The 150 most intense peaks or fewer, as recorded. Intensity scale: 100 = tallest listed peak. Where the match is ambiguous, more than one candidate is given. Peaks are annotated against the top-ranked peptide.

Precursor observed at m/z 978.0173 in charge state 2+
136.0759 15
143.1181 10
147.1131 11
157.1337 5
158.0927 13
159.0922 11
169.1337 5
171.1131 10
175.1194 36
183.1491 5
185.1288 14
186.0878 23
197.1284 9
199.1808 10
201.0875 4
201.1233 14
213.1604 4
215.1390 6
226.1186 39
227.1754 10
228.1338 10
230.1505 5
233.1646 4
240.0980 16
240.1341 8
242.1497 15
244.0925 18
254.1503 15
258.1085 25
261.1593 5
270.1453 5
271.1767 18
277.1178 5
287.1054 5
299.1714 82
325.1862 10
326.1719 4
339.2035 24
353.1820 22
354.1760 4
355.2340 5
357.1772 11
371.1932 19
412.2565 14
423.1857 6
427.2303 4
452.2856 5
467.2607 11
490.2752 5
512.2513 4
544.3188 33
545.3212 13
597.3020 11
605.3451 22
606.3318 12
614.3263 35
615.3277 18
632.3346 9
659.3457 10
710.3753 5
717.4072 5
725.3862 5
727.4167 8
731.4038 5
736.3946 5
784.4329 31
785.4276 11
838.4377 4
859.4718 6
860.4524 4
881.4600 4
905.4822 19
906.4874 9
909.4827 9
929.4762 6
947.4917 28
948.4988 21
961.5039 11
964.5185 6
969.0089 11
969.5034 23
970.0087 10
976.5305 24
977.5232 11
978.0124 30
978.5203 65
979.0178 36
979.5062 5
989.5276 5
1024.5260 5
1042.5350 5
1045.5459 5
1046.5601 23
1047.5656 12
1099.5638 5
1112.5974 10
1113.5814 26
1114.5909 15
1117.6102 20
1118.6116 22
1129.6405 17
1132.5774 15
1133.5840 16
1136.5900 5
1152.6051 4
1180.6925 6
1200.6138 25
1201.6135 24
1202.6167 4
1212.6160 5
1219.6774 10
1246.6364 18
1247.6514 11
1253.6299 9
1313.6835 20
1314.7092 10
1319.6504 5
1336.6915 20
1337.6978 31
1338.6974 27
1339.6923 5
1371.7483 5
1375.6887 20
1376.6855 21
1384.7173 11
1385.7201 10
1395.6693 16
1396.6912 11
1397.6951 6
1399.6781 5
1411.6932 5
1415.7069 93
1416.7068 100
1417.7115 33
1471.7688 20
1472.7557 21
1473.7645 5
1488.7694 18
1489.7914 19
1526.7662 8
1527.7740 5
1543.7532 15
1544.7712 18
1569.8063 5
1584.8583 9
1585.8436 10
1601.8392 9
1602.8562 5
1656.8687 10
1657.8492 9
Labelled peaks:
y1 175.1194
y5 614.3263
y6 727.4167
y7 784.4329
y8 947.4917
y9 1046.5601
y10 1117.6102
y11 1246.6364
y12 1375.6887
y13 1488.7694
y14 1601.8392
b3 226.1186
b4 354.1760
b5 467.2607
b8 838.4377
b9 909.4827
y1-NH3 158.0927
y5-NH3 597.3020
y6-NH3 710.3753
y8-H2O 929.4762
y16-NH3^2 905.4822
precursor-H2O^2 969.0089
precursor-NH3^2 969.5034
precursor^2 978.0124
internal-PEV 326.1719
internal-PQL 339.2035
internal-QLL 355.2340
internal-PQLL 452.2856
imm. Y 136.0759
y5 M+1 615.3277
y8 M+1 948.4988
precursor-NH3^2 M+1 970.0087
precursor^2 M+1 978.5203
precursor^2 M+2 979.0178
y9 M+1 1047.5656
y10 M+1 1118.6116
y12 M+1 1376.6855
y14 M+1 1602.8562
Peptide matches: {"GAPQLLEEAVYGLPEVNR": "99%"}
Mods: none | Precursor mass error: +2.1 ppm | Share of listed intensity explained: 32% | Neutral mass: 1954.020 Da | Order not shown by the fragments: G1-P3, P14-N17

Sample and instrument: Proteins were cut into peptides with trypsin. The data come from Q Exactive.